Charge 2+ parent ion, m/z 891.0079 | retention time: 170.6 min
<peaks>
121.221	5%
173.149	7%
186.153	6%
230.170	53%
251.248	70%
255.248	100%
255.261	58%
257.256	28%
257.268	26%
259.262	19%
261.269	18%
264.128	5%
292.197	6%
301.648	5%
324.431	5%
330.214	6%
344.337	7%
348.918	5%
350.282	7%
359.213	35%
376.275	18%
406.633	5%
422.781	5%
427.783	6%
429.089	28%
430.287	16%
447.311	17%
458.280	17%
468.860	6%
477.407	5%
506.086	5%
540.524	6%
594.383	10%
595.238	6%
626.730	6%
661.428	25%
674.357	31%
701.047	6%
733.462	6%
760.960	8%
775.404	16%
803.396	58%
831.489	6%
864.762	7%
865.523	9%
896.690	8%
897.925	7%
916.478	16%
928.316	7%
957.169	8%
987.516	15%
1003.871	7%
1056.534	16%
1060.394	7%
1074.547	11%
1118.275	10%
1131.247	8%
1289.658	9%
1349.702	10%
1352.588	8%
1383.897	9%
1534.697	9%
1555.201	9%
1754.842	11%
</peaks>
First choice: [TMT6plex]-EVTDEIASIFAK[TMT6plex]
Chance of being right: 99%
Calculated mass: 1780.0024 Da
Protein: UDP-glucuronosyltransferase (A0A3Q2DZR8)
Taxon: Cyprinodon variegatus
Observed mass: 1780.001 Da
Residues the ladder does not order: T3-D4
Assigned peaks: 803.40 [b5]; 230.17 [whole tag]; 359.21 [b1]; 674.36 [b4]; 376.28 [y1]; 458.28 [b2]; 447.31 [y2]; 775.40 [a5]; 1056.53 [b8-H2O]; 916.48 [b6]; 430.29 [a2]; 987.52 [b7]; 1074.55 [b8]; 594.38 [y3]; 865.52 [y6]

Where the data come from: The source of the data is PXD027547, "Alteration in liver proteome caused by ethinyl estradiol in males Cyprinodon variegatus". The sample was obtained from Cyprinodon variegatus. Sample details: run type: fraction series; material: liver; sex: male; TMT mix: 5 ethinyl estradiol 100 ng/L pools and 5 solvent control (DMSO) pools; time: 7 days exposure. Proteins were cut into peptides with trypsin. Instrument used: LTQ Orbitrap Elite.